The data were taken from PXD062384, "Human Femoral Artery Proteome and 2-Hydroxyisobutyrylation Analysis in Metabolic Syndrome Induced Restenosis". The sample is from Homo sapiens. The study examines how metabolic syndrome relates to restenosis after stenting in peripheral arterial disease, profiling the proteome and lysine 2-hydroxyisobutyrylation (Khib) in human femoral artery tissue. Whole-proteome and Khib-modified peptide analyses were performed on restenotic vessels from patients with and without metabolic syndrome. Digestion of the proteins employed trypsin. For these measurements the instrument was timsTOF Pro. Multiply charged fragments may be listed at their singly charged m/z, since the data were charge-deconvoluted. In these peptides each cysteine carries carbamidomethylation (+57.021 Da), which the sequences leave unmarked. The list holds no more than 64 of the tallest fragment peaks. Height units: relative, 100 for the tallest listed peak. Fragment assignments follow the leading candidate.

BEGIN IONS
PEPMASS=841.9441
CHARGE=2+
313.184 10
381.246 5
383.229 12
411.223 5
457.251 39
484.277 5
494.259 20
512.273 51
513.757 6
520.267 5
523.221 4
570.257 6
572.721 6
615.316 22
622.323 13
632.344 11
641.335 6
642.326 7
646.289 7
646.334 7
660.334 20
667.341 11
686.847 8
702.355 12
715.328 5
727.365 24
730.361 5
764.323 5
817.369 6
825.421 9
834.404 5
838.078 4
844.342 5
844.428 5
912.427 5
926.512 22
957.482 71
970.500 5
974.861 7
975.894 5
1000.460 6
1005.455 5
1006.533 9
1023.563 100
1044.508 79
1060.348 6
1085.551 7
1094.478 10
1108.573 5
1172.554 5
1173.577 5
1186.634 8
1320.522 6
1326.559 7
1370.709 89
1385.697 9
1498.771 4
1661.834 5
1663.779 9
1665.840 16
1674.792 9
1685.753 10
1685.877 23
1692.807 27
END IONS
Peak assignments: 313.18 [b3]; 512.27 [y10++]; 632.34 [a6]; 642.33 [b6-H2O]; 660.33 [b6]; 926.51 [y9]; 1006.53 [y10-NH3]; 1023.56 [y10]; 1186.63 [y11]; 1370.71 [y13]; 1498.77 [y14]
Sequence: IAQPSYPPARPASTLN 0.75